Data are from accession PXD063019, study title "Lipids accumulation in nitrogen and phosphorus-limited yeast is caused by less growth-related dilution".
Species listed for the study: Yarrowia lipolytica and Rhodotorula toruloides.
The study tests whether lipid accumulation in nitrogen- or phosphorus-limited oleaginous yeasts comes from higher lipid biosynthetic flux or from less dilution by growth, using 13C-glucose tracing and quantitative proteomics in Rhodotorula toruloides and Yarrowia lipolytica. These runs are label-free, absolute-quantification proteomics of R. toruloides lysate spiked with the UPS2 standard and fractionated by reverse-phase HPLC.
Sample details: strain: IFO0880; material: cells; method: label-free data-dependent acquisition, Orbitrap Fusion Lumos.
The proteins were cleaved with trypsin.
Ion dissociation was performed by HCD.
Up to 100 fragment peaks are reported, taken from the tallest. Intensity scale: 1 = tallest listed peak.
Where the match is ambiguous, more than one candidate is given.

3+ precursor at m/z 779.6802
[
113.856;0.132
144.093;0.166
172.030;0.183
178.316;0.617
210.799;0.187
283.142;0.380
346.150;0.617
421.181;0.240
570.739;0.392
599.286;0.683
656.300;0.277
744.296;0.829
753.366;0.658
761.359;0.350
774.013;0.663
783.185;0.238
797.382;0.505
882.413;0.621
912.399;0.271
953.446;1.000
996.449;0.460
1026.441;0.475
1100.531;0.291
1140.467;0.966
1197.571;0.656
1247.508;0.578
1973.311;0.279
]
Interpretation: (-17.03)-QPHPADDPANNPFAEGGHETPR
Chance of being right: 0.90
Alternative assignments: nothing close
Chemical formula: C100H141N31O35
Protein: BY PROTMAP: gi|472582612|gb|EMS20290.1| E3 ubiquitin-protein ligase RNF115/126 [Rhodosporidium toruloides NP11] (FGENESH: predicted gene_5.346, A0A0K3CEG4)
Protein positions: 180-201
Observed mass: 2336.019 Da
Annotated peaks: 283.142 = int. PAN; 346.150 = b3; 421.181 = b8++; 570.739 = b11++; 599.286 = y11++; 656.300 = y12++; 744.296 = b7; 753.366 = y7; 774.013 = precursor-NH3+++; 797.382 = y15++; 882.413 = y8; 912.399 = b9; 953.446 = y9; 996.449 = y19++; 1026.441 = b10; 1100.531 = y10; 1140.467 = b11; 1197.571 = y11